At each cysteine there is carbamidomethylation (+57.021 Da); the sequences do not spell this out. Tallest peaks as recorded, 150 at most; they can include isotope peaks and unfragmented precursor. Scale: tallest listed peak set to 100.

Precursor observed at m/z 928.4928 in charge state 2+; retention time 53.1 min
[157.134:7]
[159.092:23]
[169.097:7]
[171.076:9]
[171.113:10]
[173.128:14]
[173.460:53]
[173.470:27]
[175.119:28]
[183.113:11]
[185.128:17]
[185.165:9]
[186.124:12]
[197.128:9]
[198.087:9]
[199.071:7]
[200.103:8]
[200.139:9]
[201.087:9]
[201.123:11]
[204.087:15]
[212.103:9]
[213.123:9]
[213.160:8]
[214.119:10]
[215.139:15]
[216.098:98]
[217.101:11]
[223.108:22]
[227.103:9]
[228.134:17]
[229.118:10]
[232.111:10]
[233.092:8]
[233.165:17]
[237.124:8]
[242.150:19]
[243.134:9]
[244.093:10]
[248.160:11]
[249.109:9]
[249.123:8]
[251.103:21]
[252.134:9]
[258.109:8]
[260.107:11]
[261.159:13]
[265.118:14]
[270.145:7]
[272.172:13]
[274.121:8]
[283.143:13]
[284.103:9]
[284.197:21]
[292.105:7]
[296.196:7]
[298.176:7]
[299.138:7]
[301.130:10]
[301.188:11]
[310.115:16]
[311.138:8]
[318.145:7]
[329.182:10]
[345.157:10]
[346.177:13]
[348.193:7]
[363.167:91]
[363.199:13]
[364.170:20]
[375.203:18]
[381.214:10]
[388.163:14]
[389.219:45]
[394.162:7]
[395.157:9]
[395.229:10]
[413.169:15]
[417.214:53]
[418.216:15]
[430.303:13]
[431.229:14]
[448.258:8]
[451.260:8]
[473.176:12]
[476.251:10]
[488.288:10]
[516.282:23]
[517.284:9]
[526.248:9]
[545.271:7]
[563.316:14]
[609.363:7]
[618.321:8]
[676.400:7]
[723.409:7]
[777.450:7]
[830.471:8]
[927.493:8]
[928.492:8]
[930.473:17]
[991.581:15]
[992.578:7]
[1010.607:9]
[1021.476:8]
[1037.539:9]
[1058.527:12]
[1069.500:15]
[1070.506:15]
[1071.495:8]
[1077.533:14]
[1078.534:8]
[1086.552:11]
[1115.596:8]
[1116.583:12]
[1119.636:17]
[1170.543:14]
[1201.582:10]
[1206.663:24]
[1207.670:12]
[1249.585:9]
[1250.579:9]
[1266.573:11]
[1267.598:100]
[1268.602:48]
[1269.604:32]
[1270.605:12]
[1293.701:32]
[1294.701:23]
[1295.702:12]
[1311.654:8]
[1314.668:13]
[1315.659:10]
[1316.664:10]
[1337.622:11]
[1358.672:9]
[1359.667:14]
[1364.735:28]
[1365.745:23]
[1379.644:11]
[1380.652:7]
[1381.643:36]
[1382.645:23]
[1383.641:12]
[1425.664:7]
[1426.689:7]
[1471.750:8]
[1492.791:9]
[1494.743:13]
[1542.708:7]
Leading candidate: YSIQASSQTLTLTVTSR (good)
Modified residues: none
Calculated mass: 1854.9687 Da
Intensity explained: 16%
Backbone bonds with an ion: 12 of 16
Measured neutral mass: 1854.971 Da
Order taken from the database: Y1-S2, T9-L10, T13-V14, T15-S16
Peak assignments:
* 1293.70 = y12
* 175.12 = y1
* 1364.74 = y13
* 1206.66 = y11
* 1294.70 = y12 13C
* 1365.75 = y13 13C
* 223.11 = a2
* 251.10 = b2
* 1119.64 = y10
* 991.58 = y9
* 563.32 = y5
* 363.20 = y3
* 346.18 = b3-H2O
* 1295.70 = y12 13C2
* 1207.67 = y11 13C
* 1492.79 = y14
* 928.49 = prec++
* 233.09 = b2-H2O
* 545.27 = b5-H2O
* 676.40 = y6
* 992.58 = y9 13C
* 777.45 = y7

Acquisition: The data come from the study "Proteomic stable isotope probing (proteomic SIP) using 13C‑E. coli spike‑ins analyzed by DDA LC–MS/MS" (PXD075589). Sample conditions: organism: mouse gut microbiome with Escherichia coli spike-in; material: feces peptides spiked with E. coli peptides; treatment: 13C-labeled E. coli peptide spike-in; dose: 2 atom% 13C. The digestion used trypsin. Fragmentation was carried out by HCD, with Orbitrap Fusion as the instrument.